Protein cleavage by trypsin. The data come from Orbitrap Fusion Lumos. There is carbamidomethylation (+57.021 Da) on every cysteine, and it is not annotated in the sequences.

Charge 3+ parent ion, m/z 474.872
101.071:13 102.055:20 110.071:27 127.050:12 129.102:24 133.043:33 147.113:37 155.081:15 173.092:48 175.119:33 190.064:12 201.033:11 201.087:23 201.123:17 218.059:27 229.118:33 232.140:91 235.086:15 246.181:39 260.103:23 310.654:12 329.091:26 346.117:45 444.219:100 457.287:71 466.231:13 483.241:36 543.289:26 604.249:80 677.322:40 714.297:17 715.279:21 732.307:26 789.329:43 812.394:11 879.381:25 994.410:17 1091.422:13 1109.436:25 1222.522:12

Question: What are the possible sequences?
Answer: AELDDSDGHGNHR
Probability correct: 99%

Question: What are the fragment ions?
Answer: a2 (173.09) | y6 (677.32) | y4 (483.24) | y1 (175.12) | imm(H) (110.07) | y10 (1109.44) | y8 (879.38) | b2 (201.09) | imm(E) (102.06) | y9 (994.41) | y10-H2O (1091.42) | y5^2+ (310.65) | y11 (1222.52)